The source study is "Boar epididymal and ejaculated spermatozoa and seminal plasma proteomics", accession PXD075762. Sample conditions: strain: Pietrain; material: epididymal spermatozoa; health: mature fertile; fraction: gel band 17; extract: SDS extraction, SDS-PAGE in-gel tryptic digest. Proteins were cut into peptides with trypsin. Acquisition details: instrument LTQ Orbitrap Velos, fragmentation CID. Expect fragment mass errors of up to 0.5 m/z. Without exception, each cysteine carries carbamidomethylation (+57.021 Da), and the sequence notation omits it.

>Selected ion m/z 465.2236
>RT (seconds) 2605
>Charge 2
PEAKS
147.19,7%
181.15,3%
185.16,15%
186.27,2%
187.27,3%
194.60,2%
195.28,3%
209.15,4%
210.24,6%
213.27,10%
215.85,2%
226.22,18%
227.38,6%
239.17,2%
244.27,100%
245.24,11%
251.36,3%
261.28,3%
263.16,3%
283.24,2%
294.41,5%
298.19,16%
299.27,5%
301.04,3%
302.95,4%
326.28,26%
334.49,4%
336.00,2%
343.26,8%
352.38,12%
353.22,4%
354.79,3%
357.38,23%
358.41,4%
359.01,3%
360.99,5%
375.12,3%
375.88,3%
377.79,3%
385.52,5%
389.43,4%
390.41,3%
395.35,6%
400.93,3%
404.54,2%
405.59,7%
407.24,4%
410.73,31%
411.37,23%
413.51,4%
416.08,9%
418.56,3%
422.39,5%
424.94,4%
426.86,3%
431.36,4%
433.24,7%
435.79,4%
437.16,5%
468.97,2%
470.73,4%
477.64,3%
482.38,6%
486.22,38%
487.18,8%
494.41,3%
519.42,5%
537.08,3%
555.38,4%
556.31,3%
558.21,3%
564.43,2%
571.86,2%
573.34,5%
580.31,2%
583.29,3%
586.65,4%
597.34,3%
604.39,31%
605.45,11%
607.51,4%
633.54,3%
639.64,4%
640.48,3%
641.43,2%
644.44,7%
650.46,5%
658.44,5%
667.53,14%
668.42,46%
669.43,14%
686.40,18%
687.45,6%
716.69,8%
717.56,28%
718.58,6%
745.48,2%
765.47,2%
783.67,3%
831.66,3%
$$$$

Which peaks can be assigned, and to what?
m/z 147.19: y1
m/z 209.15: b2-H2O
m/z 226.22: y2-H2O
m/z 244.27: y2
m/z 298.19: a3
m/z 326.28: b3
m/z 343.26: y6-H2O 2+
m/z 352.38: y6 2+
m/z 357.38: y3
m/z 358.41: y3 iso1
m/z 486.22: b4
m/z 487.18: b4 iso1
m/z 573.34: b5
m/z 604.39: y5
m/z 605.45: y5 iso1
m/z 668.42: b6-H2O
m/z 669.43: b6-H2O iso1
m/z 686.40: b6
m/z 687.45: b6 iso1
m/z 765.47: b7-H2O

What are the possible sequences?
(-17.03)-QDVCSLPK
Reliability: confident, 99%

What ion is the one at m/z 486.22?
The ion observed at m/z 486.22 is b4. It represents the first 4 residues (QDVC), charge 1+.